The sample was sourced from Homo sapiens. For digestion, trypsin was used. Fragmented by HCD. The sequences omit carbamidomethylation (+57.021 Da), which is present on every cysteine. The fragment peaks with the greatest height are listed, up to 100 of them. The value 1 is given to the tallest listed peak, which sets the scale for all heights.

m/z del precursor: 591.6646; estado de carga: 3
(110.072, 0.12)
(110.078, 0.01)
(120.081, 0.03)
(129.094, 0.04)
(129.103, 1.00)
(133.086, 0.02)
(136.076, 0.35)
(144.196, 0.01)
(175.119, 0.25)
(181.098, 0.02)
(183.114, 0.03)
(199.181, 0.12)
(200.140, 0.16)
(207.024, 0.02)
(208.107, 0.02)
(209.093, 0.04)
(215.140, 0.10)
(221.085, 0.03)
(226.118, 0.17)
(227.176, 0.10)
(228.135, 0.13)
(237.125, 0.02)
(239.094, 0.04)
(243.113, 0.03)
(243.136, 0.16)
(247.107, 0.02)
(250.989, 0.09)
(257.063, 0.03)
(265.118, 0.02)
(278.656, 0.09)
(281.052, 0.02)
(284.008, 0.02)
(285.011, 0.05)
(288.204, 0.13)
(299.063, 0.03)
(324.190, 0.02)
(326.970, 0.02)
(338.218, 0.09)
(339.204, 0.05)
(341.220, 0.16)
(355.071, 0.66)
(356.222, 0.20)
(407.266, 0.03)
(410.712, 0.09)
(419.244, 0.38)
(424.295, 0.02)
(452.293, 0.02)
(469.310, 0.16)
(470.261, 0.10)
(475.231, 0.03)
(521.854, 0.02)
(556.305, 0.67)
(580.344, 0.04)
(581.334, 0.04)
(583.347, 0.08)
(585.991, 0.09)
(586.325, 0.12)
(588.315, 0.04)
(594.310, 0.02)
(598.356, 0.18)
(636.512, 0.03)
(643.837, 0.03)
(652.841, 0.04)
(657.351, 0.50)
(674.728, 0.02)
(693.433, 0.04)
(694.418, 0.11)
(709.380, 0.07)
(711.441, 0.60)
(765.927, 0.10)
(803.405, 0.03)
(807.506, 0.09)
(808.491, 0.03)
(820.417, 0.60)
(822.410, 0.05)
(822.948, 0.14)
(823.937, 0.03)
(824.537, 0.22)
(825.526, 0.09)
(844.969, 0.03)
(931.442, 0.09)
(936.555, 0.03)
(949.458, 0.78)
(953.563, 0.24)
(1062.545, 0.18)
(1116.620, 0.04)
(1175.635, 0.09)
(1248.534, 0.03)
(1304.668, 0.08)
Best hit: KNLLELIEYTHMLR
Confidence: 0.99
Formula: C80H133N21O22S
Error: +3.7 ppm
Backbone bonds with an ion: 13 of 13
Observed mass: 1771.972 Da
Residues whose order the peaks leave open: none
Peak labels:
949.458 → y(7)+
556.305 → y(4)+
711.441 → b(6)+
820.417 → y(6)+
657.351 → y(5)+
419.244 → y(3)+
136.076 → imm(Y)
175.119 → y(1)+
953.563 → b(8)+
824.537 → b(7)+
1062.545 → y(8)+
598.356 → b(5)+
226.118 → b(2)-NH3+
243.136 → internal LE
469.310 → b(4)+
200.140 → internal NL-CO
341.220 → internal NLL
822.948 → y(13)++
228.135 → internal NL
288.204 → y(2)+
586.325 → parent-NH3+++ M+1
199.181 → internal LL-CO
110.072 → imm(H)
694.418 → b(6)-NH3+
765.927 → y(12)++
215.140 → internal LE-CO
470.261 → internal NLLE
227.176 → internal LL
585.991 → parent-NH3+++
1175.635 → y(9)+
278.656 → y(4)++
931.442 → y(7)-H2O+
807.506 → b(7)-NH3+
338.218 → b(3)-H2O+
410.712 → y(6)++
1304.668 → y(10)+
709.380 → y(11)++
339.204 → b(3)-NH3+
581.334 → b(5)-NH3+
588.315 → y(9)++
693.433 → b(6)-H2O+
580.344 → b(5)-H2O+
652.841 → y(10)++
1116.620 → b(9)+
475.231 → y(7)++
936.555 → b(8)-NH3+
643.837 → y(10)-H2O++
452.293 → b(4)-NH3+
265.118 → internal YT
247.107 → internal YT-H2O
237.125 → internal YT-CO